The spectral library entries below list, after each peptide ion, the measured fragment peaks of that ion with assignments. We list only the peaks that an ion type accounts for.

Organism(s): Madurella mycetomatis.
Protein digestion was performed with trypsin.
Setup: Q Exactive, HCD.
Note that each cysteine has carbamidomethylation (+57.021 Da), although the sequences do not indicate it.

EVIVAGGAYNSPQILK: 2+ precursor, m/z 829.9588
"147.113","11"(y1) "185.165","18"(internal VI-28) "201.123","52"(a2) "211.108","8"(b2-18) "213.160","15"(internal VI) "226.119","32"(internal PQ) "229.118","100"(b2) "260.197","9"(y2)
"313.152","9"(internal SPQ) "324.191","26"(b3-18) "339.202","23"(internal PQI) "342.202","45"(b3) "598.394","51"(y5) "685.422","14"(y6) "799.471","18"(y7) "962.535","15"(y8)
"1090.583","10"(y10) "1147.609","29"(y11) "1218.647","23"(y12)
Assignment confidence: near certain, 99%

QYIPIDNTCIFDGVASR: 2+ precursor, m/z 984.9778
"175.120","8"(y1) "183.149","32"(internal IP-28) "211.145","10"(internal IP) "228.135","8"(internal GVA) "264.134","67"(a2) "274.119","31"(b2-18) "275.101","12"(b2-17) "292.129","38"(b2)
"326.169","12"(internal PID) "405.214","27"(b3) "489.277","100"(y5) "604.306","17"(y6) "751.369","14"(y7) "1024.483","22"(y9) "1239.582","15"(y11) "1354.609","27"(y12)
"1564.754","81"(y14)
Assignment confidence: near certain, 99%

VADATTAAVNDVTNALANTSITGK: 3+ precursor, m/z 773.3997
"143.118","26"(a2) "147.113","14"(y1) "171.113","36"(b2) "173.092","14"(internal AT) "204.134","24"(y2) "216.098","36"(internal TN) "230.077","22"(internal ND) "286.140","51"(b3)
"287.137","29"(internal TNA) "305.182","75"(y3) "329.145","36"(internal VND) "400.182","16"(internal AVND) "418.267","20"(y4) "440.214","14"(b5-18) "505.298","28"(y5) "541.263","17"(b6-18)
"606.345","24"(y6) "612.298","28"(b7-18) "630.310","17"(b7) "683.335","24"(b8-18) "701.350","24"(b8) "720.389","50"(y7) "791.427","100"(y8) "904.511","56"(y9)
"975.555","24"(y10) "1029.489","16"(b11) "1089.602","21"(y11) "1190.627","31"(y12)
Assignment confidence: near certain, 99%